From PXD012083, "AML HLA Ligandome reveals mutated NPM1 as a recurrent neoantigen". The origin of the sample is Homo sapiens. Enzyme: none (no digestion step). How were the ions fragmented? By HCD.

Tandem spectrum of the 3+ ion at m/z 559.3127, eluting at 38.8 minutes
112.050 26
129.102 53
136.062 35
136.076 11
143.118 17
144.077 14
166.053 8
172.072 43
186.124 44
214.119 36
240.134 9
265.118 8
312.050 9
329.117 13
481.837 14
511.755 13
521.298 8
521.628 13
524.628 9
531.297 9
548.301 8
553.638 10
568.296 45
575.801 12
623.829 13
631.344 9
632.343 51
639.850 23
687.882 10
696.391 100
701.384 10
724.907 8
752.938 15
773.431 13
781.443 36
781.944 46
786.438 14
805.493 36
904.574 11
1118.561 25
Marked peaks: {"568.296": "y9^2", "632.343": "y10^2", "696.391": "y11^2", "752.938": "y12^2", "781.443": "y13^2", "521.298": "y13^3", "172.072": "b2", "1118.561": "y9-NH3", "623.829": "y10-NH3^2", "687.882": "y11-NH3^2", "144.077": "a2", "553.638": "p-NH3^3", "136.076": "imm. Y", "521.628": "y13^3 13C", "781.944": "y13^2 13C"}
Candidates:
* NGIKKPRSQRYESL (confidence 90%)
Molecular formula: C72H122N24O22
Calculated monoisotopic mass: 1674.9166 Da
Mass error: -0.2 ppm
Bonds covered: 5 of 13
Species: Homo sapiens
Neutral mass: 1674.916 Da
Residues the ladder does not order: P6-L14